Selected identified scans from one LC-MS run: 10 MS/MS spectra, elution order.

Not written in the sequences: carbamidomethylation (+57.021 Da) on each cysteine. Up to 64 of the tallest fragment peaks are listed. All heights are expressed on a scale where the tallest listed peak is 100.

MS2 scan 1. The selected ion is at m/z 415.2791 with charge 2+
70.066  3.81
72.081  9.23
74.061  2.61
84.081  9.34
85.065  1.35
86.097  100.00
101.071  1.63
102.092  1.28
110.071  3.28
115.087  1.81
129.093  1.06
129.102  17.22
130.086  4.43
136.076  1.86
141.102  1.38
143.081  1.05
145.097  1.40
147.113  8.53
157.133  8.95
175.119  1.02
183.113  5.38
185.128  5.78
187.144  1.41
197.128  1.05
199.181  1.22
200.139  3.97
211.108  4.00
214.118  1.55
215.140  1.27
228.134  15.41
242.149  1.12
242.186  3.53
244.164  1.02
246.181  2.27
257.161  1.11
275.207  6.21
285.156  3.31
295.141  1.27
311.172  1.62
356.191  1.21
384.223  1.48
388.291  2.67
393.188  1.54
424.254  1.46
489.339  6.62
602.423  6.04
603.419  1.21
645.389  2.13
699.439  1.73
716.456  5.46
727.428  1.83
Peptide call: LNITLKK
Confidence in the match: secure, 99%
PTMs: none; Chemical formula: C38H72N10O10; Calculated mass: 828.5433 Da; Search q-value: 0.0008; Protein: Large ribosomal subunit protein uL30 (rpmD, E6MHK8); Organism: Pseudoramibacter alactolyticus; Residues the ladder does not order: L1-N2
Labelled peaks:
70.066  3.81 (?)
72.081  9.23 (?)
74.061  2.61 (immonium T)
84.081  9.34 (immonium K-NH3)
85.065  1.35 (?)
86.097  100.00 (immonium L/I)
101.071  1.63 (?)
102.092  1.28 (?)
110.071  3.28 (?)
115.087  1.81 (?)
129.093  1.06 (?)
129.102  17.22 (y1-H2O)
130.086  4.43 (y1-NH3)
136.076  1.86 (?)
141.102  1.38 (?)
143.081  1.05 (?)
145.097  1.40 (?)
147.113  8.53 (y1)
157.133  8.95 (?)
175.119  1.02 (?)
183.113  5.38 (?)
185.128  5.78 (?)
187.144  1.41 (internal IT-CO)
197.128  1.05 (internal IT-H2O)
199.181  1.22 (?)
200.139  3.97 (a2)
211.108  4.00 (b2-NH3)
214.118  1.55 (?)
215.140  1.27 (internal IT)
228.134  15.41 (b2)
242.149  1.12 (?)
242.186  3.53 (internal LK)
244.164  1.02 (?)
246.181  2.27 (?)
257.161  1.11 (?)
275.207  6.21 (y2)
285.156  3.31 (?)
295.141  1.27 (?)
311.172  1.62 (?)
356.191  1.21 (?)
384.223  1.48 (?)
388.291  2.67 (y3)
393.188  1.54 (?)
424.254  1.46 (b4-H2O)
489.339  6.62 (y4)
602.423  6.04 (y5)
603.419  1.21 (?)
645.389  2.13 (?)
699.439  1.73 (y6-NH3)
716.456  5.46 (?)
727.428  1.83 (?)

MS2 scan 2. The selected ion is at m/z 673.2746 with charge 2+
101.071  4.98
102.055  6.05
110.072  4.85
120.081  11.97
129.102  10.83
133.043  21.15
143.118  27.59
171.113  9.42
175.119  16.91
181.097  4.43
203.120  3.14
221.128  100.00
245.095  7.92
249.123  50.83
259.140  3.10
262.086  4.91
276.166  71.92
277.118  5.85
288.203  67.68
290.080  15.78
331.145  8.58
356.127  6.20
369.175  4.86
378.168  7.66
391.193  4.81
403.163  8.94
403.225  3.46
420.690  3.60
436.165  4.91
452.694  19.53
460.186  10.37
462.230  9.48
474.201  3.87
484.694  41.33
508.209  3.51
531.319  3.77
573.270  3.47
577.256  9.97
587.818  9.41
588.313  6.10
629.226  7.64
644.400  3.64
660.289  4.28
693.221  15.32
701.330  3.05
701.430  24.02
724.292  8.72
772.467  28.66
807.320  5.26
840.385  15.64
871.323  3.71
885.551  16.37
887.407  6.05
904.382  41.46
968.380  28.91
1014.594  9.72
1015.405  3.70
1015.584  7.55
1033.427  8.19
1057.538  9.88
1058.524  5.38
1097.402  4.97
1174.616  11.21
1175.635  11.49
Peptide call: TFEPM(ox)M(ox)DADTR
Confidence in the match: secure, 99%
PTMs: oxidation on M5 and oxidation on M6; Chemical formula: C54H84N14O22S2; Calculated mass: 1344.5326 Da; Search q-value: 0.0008; Protein: Glycerol kinase (glpK, E6MJW5); Organism: Pseudoramibacter alactolyticus; Residues the ladder does not order: T1-F2
Labelled peaks:
101.071  4.98 (?)
102.055  6.05 (immonium E)
110.072  4.85 (?)
120.081  11.97 (immonium F)
129.102  10.83 (?)
133.043  21.15 (?)
143.118  27.59 (?)
171.113  9.42 (?)
175.119  16.91 (y1)
181.097  4.43 (?)
203.120  3.14 (?)
221.128  100.00 (a2)
245.095  7.92 (internal PM(ox))
249.123  50.83 (b2)
259.140  3.10 (y2-NH3)
262.086  4.91 (?)
276.166  71.92 (y2)
277.118  5.85 (internal FE)
288.203  67.68 (?)
290.080  15.78 (?)
331.145  8.58 (?)
356.127  6.20 (?)
369.175  4.86 (?)
378.168  7.66 (b3)
391.193  4.81 (y3)
403.163  8.94 (?)
403.225  3.46 (?)
420.690  3.60 (?)
436.165  4.91 (y7^2+)
452.694  19.53 (y8-CH4SO^2+)
460.186  10.37 (?)
462.230  9.48 (y4)
474.201  3.87 (?)
484.694  41.33 (y8^2+)
508.209  3.51 (?)
531.319  3.77 (?)
573.270  3.47 (?)
577.256  9.97 (y5)
587.818  9.41 (?)
588.313  6.10 (?)
629.226  7.64 (?)
644.400  3.64 (?)
660.289  4.28 (?)
693.221  15.32 (internal PM(ox)M(ox)DAD)
701.330  3.05 (?)
701.430  24.02 (?)
724.292  8.72 (y6)
772.467  28.66 (?)
807.320  5.26 (?)
840.385  15.64 (?)
871.323  3.71 (y7)
885.551  16.37 (?)
887.407  6.05 (?)
904.382  41.46 (y8-CH4SO)
968.380  28.91 (y8)
1014.594  9.72 (?)
1015.405  3.70 (?)
1015.584  7.55 (?)
1033.427  8.19 (y9-CH4SO)
1057.538  9.88 (?)
1058.524  5.38 (?)
1097.402  4.97 (?)
1174.616  11.21 (?)
1175.635  11.49 (?)

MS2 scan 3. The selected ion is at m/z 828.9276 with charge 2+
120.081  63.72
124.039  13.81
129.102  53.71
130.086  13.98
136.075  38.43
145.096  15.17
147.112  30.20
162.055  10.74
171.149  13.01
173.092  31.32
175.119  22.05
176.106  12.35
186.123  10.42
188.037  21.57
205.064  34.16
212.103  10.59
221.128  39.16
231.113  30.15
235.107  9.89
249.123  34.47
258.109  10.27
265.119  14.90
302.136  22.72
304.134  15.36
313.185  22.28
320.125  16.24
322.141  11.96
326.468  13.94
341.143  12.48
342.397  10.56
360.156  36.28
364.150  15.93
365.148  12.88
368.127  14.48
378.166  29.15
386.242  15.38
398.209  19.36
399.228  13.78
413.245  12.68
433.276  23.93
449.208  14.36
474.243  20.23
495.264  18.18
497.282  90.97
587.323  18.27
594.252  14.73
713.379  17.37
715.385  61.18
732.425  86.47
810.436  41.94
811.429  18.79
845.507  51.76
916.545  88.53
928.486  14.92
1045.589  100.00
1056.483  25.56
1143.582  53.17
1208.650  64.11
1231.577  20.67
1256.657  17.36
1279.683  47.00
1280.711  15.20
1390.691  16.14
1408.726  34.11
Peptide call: FTEAYEALGLETGKK
Confidence in the match: secure, 99%
PTMs: none; Chemical formula: C75H117N17O25; Calculated mass: 1655.8407 Da; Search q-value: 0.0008; Protein: CRISPR-associated protein, Csd2 family (HMP0721_1579, E6MI46); Organism: Pseudoramibacter alactolyticus; Residues the ladder does not order: F1-T2, G9-E11, T12-K14
Labelled peaks:
120.081  63.72 (immonium F)
124.039  13.81 (?)
129.102  53.71 (y1-H2O)
130.086  13.98 (y1-NH3)
136.075  38.43 (immonium Y)
145.096  15.17 (?)
147.112  30.20 (y1)
162.055  10.74 (?)
171.149  13.01 (?)
173.092  31.32 (?)
175.119  22.05 (?)
176.106  12.35 (?)
186.123  10.42 (internal GK)
188.037  21.57 (?)
205.064  34.16 (?)
212.103  10.59 (?)
221.128  39.16 (a2)
231.113  30.15 (b2-H2O)
235.107  9.89 (internal AY)
249.123  34.47 (b2)
258.109  10.27 (?)
265.119  14.90 (?)
302.136  22.72 (internal TEA)
304.134  15.36 (?)
313.185  22.28 (?)
320.125  16.24 (?)
322.141  11.96 (?)
326.468  13.94 (?)
341.143  12.48 (?)
342.397  10.56 (?)
360.156  36.28 (b3-H2O)
364.150  15.93 (internal EAY)
365.148  12.88 (?)
368.127  14.48 (?)
378.166  29.15 (b3)
386.242  15.38 (?)
398.209  19.36 (?)
399.228  13.78 (?)
413.245  12.68 (?)
433.276  23.93 (y4)
449.208  14.36 (?)
474.243  20.23 (?)
495.264  18.18 (?)
497.282  90.97 (?)
587.323  18.27 (?)
594.252  14.73 (b5-H2O)
713.379  17.37 (?)
715.385  61.18 (?)
732.425  86.47 (y7)
810.436  41.94 (?)
811.429  18.79 (?)
845.507  51.76 (y8)
916.545  88.53 (y9)
928.486  14.92 (?)
1045.589  100.00 (y10)
1056.483  25.56 (?)
1143.582  53.17 (?)
1208.650  64.11 (y11)
1231.577  20.67 (?)
1256.657  17.36 (?)
1279.683  47.00 (y12)
1280.711  15.20 (?)
1390.691  16.14 (?)
1408.726  34.11 (y13)

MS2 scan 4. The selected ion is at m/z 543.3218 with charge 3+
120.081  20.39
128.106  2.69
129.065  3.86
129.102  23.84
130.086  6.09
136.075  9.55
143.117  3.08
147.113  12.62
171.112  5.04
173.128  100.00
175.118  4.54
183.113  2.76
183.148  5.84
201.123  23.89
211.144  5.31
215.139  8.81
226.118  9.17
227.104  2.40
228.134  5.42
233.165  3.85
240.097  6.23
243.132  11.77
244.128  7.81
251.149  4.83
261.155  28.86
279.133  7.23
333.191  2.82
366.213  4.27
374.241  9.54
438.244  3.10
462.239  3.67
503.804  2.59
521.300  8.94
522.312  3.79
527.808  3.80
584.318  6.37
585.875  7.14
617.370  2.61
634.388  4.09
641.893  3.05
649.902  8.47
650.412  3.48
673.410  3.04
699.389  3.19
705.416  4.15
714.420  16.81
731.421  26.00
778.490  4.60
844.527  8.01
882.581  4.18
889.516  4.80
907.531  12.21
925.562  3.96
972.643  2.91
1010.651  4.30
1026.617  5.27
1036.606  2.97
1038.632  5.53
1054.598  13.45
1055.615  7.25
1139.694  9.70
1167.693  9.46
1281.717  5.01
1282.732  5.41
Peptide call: SLEQGLRPILFINK
Confidence in the match: secure, 99%
PTMs: none; Chemical formula: C75H126N20O20; Calculated mass: 1626.9457 Da; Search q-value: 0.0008; Protein: Large ribosomal subunit assembly factor BipA (typA, E6MHI5); Organism: Pseudoramibacter alactolyticus; Residues the ladder does not order: S1-L2, G5-R7, P8-I9
Labelled peaks:
120.081  20.39 (immonium F)
128.106  2.69 (?)
129.065  3.86 (?)
129.102  23.84 (y1-H2O)
130.086  6.09 (y1-NH3)
136.075  9.55 (?)
143.117  3.08 (internal GL-CO)
147.113  12.62 (y1)
171.112  5.04 (internal GL)
173.128  100.00 (a2)
175.118  4.54 (?)
183.113  2.76 (b2-H2O)
183.148  5.84 (internal PI-CO)
201.123  23.89 (b2)
211.144  5.31 (internal PI)
215.139  8.81 (internal LE-CO)
226.118  9.17 (?)
227.104  2.40 (?)
228.134  5.42 (internal IN)
233.165  3.85 (?)
240.097  6.23 (?)
243.132  11.77 (internal LE)
244.128  7.81 (y2-NH3)
251.149  4.83 (?)
261.155  28.86 (y2)
279.133  7.23 (?)
333.191  2.82 (?)
366.213  4.27 (?)
374.241  9.54 (y3)
438.244  3.10 (?)
462.239  3.67 (?)
503.804  2.59 (?)
521.300  8.94 (y4)
522.312  3.79 (?)
527.808  3.80 (?)
584.318  6.37 (?)
585.875  7.14 (y10^2+)
617.370  2.61 (y5-NH3)
634.388  4.09 (y5)
641.893  3.05 (?)
649.902  8.47 (y11^2+)
650.412  3.48 (?)
673.410  3.04 (?)
699.389  3.19 (?)
705.416  4.15 (y12-H2O^2+)
714.420  16.81 (y12^2+)
731.421  26.00 (?)
778.490  4.60 (?)
844.527  8.01 (y7)
882.581  4.18 (?)
889.516  4.80 (?)
907.531  12.21 (?)
925.562  3.96 (?)
972.643  2.91 (?)
1010.651  4.30 (?)
1026.617  5.27 (?)
1036.606  2.97 (?)
1038.632  5.53 (?)
1054.598  13.45 (?)
1055.615  7.25 (?)
1139.694  9.70 (?)
1167.693  9.46 (?)
1281.717  5.01 (?)
1282.732  5.41 (?)

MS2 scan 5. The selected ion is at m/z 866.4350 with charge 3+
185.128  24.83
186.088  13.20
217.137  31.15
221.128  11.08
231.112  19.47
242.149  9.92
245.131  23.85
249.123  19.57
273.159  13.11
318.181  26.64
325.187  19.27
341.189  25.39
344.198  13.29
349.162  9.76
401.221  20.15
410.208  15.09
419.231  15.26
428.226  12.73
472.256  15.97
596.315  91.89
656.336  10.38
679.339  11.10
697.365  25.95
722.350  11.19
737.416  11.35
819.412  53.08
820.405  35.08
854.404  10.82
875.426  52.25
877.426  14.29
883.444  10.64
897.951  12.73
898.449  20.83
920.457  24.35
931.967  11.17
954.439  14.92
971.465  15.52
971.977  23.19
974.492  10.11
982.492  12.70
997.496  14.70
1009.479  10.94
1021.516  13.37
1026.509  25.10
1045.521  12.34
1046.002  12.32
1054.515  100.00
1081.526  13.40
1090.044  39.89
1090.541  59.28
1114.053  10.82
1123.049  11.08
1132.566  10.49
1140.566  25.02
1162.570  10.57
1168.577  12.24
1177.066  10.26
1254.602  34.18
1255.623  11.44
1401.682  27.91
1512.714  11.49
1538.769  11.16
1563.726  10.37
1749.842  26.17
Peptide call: GLFTAGSTLPNHFSLGNWTPASHGK
Confidence in the match: secure, 99%
PTMs: none; Chemical formula: C118H173N33O34; Calculated mass: 2596.2823 Da; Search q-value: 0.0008; Protein: Penicillin-binding protein 1A (HMP0721_0400, E6MEG7); Organism: Pseudoramibacter alactolyticus; Residues the ladder does not order: G1-F3, A5-S7, P10-N11, S14-L15, P20-A21, H23-K25
Labelled peaks:
185.128  24.83 (?)
186.088  13.20 (?)
217.137  31.15 (?)
221.128  11.08 (internal FT-CO)
231.112  19.47 (internal FT-H2O)
242.149  9.92 (?)
245.131  23.85 (?)
249.123  19.57 (internal FT)
273.159  13.11 (?)
318.181  26.64 (b3)
325.187  19.27 (internal LPN)
341.189  25.39 (y3)
344.198  13.29 (?)
349.162  9.76 (internal PNH)
401.221  20.15 (b4-H2O)
410.208  15.09 (y4-H2O)
419.231  15.26 (b4)
428.226  12.73 (y4)
472.256  15.97 (b5-H2O)
596.315  91.89 (y6)
656.336  10.38 (?)
679.339  11.10 (y7-H2O)
697.365  25.95 (y7)
722.350  11.19 (?)
737.416  11.35 (?)
819.412  53.08 (?)
820.405  35.08 (?)
854.404  10.82 (?)
875.426  52.25 (y16^2+)
877.426  14.29 (?)
883.444  10.64 (y8)
897.951  12.73 (?)
898.449  20.83 (?)
920.457  24.35 (?)
931.967  11.17 (y17^2+)
954.439  14.92 (?)
971.465  15.52 (?)
971.977  23.19 (?)
974.492  10.11 (?)
982.492  12.70 (y18^2+)
997.496  14.70 (y9)
1009.479  10.94 (?)
1021.516  13.37 (?)
1026.509  25.10 (?)
1045.521  12.34 (y20-H2O^2+)
1046.002  12.32 (y20-NH3^2+)
1054.515  100.00 (y10)
1081.526  13.40 (y21-NH3^2+)
1090.044  39.89 (y21^2+)
1090.541  59.28 (y21^2+ isotope)
1114.053  10.82 (?)
1123.049  11.08 (?)
1132.566  10.49 (?)
1140.566  25.02 (y22^2+)
1162.570  10.57 (?)
1168.577  12.24 (?)
1177.066  10.26 (?)
1254.602  34.18 (y12)
1255.623  11.44 (?)
1401.682  27.91 (y13)
1512.714  11.49 (?)
1538.769  11.16 (y14)
1563.726  10.37 (?)
1749.842  26.17 (y16)

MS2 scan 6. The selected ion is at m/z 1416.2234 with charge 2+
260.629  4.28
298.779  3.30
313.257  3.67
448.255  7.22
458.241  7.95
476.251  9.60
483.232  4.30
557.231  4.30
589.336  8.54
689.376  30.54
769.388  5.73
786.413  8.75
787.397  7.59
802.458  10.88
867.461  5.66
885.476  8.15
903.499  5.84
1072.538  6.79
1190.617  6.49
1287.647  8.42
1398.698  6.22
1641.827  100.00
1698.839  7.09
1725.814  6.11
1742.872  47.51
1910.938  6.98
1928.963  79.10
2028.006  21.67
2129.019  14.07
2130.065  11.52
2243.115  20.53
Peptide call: GGTFLLNTVWTPEQINEELPASMKR
Confidence in the match: probable, 90%
PTMs: none; Chemical formula: C126H199N33O39S; Calculated mass: 2830.4324 Da; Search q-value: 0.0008; Protein: Pyruvate:ferredoxin oxidoreductase (nifJ, E6MEU9); Organism: Pseudoramibacter alactolyticus; Residues the ladder does not order: G1-L5, N7-T8, P12-E18, P20-R25
Labelled peaks:
260.629  4.28 (?)
298.779  3.30 (?)
313.257  3.67 (?)
448.255  7.22 (a5)
458.241  7.95 (b5-H2O)
476.251  9.60 (b5)
483.232  4.30 (?)
557.231  4.30 (?)
589.336  8.54 (b6)
689.376  30.54 (y6)
769.388  5.73 (?)
786.413  8.75 (b8-H2O)
787.397  7.59 (b8-NH3)
802.458  10.88 (y7)
867.461  5.66 (?)
885.476  8.15 (b9-H2O)
903.499  5.84 (b9)
1072.538  6.79 (b10-NH3)
1190.617  6.49 (b11)
1287.647  8.42 (?)
1398.698  6.22 (b13-H2O)
1641.827  100.00 (y14)
1698.839  7.09 (?)
1725.814  6.11 (?)
1742.872  47.51 (y15)
1910.938  6.98 (y16-H2O)
1928.963  79.10 (y16)
2028.006  21.67 (y17)
2129.019  14.07 (?)
2130.065  11.52 (?)
2243.115  20.53 (y19)

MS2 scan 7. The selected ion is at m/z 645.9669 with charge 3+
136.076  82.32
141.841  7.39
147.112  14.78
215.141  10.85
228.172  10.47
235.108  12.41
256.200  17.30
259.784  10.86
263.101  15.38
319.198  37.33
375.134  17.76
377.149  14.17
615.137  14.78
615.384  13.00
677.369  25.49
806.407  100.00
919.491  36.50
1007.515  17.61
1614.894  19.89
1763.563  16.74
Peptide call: FDNTFDNYIENMITAK
Confidence in the match: probable, 90%
PTMs: none; Chemical formula: C86H126N20O29S; Calculated mass: 1934.8720 Da; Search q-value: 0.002; Residues the ladder does not order: F1-D2, T4-Y8, N11-I13, T14-A15
Labelled peaks:
136.076  82.32 (immonium Y)
141.841  7.39 (?)
147.112  14.78 (y1)
215.141  10.85 (internal IT)
228.172  10.47 (?)
235.108  12.41 (a2)
256.200  17.30 (?)
259.784  10.86 (?)
263.101  15.38 (b2)
319.198  37.33 (y3)
375.134  17.76 (internal ENM)
377.149  14.17 (b3)
615.137  14.78 (?)
615.384  13.00 (?)
677.369  25.49 (y6)
806.407  100.00 (y7)
919.491  36.50 (y8)
1007.515  17.61 (?)
1614.894  19.89 (?)
1763.563  16.74 (?)

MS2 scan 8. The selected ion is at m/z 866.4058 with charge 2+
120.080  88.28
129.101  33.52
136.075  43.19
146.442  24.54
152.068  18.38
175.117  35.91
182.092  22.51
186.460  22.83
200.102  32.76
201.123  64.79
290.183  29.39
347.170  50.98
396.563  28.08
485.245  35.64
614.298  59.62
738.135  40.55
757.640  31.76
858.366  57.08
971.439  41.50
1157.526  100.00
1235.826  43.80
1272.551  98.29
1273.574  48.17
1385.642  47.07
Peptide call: QAFLDWLEDYEFR
Confidence in the match: secure, 99%
PTMs: none; Chemical formula: C82H110N18O24; Calculated mass: 1730.7940 Da; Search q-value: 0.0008; Protein: Thymidylate kinase (tmk, E6MJF7); Organism: Pseudoramibacter alactolyticus; Residues the ladder does not order: Q1-A2, E8-D9, Y10-F12
Labelled peaks:
120.080  88.28 (immonium F)
129.101  33.52 (?)
136.075  43.19 (immonium Y)
146.442  24.54 (?)
152.068  18.38 (?)
175.117  35.91 (y1)
182.092  22.51 (b2-H2O)
186.460  22.83 (?)
200.102  32.76 (b2)
201.123  64.79 (?)
290.183  29.39 (?)
347.170  50.98 (b3)
396.563  28.08 (?)
485.245  35.64 (?)
614.298  59.62 (y4)
738.135  40.55 (?)
757.640  31.76 (?)
858.366  57.08 (y6)
971.439  41.50 (y7)
1157.526  100.00 (y8)
1235.826  43.80 (?)
1272.551  98.29 (y9)
1273.574  48.17 (?)
1385.642  47.07 (y10)

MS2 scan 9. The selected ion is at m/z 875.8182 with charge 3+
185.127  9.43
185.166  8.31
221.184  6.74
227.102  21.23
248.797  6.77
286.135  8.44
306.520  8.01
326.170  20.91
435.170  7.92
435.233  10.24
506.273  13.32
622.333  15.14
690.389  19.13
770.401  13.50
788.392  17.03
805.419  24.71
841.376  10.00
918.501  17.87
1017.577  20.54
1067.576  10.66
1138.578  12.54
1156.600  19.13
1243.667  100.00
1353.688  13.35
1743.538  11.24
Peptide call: ALLTGTCAPLSALIPEVIDALAPYR
Confidence in the match: probable, 90%
PTMs: only the fixed ones; Chemical formula: C119H197N29O35S; Calculated mass: 2624.4248 Da; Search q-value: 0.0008; Protein: Probable nitronate monooxygenase (HMP0721_1893, E6MIQ8); Organism: Pseudoramibacter alactolyticus; Residues the ladder does not order: A1-L2, L3-A8, P9-A12, P15-E16, A20-L21, P23-R25
Labelled peaks:
185.127  9.43 (b2)
185.166  8.31 (?)
221.184  6.74 (?)
227.102  21.23 (internal PE)
248.797  6.77 (?)
286.135  8.44 (?)
306.520  8.01 (?)
326.170  20.91 (internal PEV)
435.170  7.92 (?)
435.233  10.24 (y3)
506.273  13.32 (y4)
622.333  15.14 (y11^2+)
690.389  19.13 (y6)
770.401  13.50 (?)
788.392  17.03 (b8)
805.419  24.71 (y7)
841.376  10.00 (?)
918.501  17.87 (y8)
1017.577  20.54 (y9)
1067.576  10.66 (?)
1138.578  12.54 (b12-H2O)
1156.600  19.13 (b12)
1243.667  100.00 (y11)
1353.688  13.35 (?)
1743.538  11.24 (?)

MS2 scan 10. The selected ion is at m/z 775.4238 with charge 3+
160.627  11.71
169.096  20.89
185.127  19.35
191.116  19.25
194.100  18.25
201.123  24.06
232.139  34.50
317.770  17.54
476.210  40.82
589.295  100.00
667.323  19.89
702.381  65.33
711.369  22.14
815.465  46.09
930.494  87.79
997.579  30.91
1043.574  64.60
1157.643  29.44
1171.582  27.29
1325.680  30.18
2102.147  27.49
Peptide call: AIPAVEAATALCLLDLILEDGR
Confidence in the match: probable, 90%
PTMs: only the fixed ones; Chemical formula: C102H174N26O33S; Calculated mass: 2323.2457 Da; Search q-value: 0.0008; Protein: Chorismate synthase (aroC, E6ME64); Organism: Pseudoramibacter alactolyticus; Residues the ladder does not order: A1-I2, P3-L13, E19-D20, G21-R22
Labelled peaks:
160.627  11.71 (?)
169.096  20.89 (internal PA)
185.127  19.35 (b2)
191.116  19.25 (?)
194.100  18.25 (?)
201.123  24.06 (?)
232.139  34.50 (y2)
317.770  17.54 (?)
476.210  40.82 (y4)
589.295  100.00 (y5)
667.323  19.89 (?)
702.381  65.33 (y6)
711.369  22.14 (?)
815.465  46.09 (y7)
930.494  87.79 (y8)
997.579  30.91 (?)
1043.574  64.60 (y9)
1157.643  29.44 (?)
1171.582  27.29 (?)
1325.680  30.18 (?)
2102.147  27.49 (?)

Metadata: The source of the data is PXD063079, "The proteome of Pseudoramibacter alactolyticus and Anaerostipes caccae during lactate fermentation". Species listed for the study: Anaerostipes caccae and Pseudoramibacter alactolyticus. Proteomics of the chain-elongating bacteria Pseudoramibacter alactolyticus and Anaerostipes caccae grown on lactate with added acetate. For P. alactolyticus, the effect of leaving out acetate on the soluble proteome was also tested by comparing cultures grown on lactate with and without acetate. Recorded for this sample: material: cells; time: mid-exponential phase. The proteins underwent trypsin digestion. Acquisition details: instrument Q Exactive, fragmentation HCD.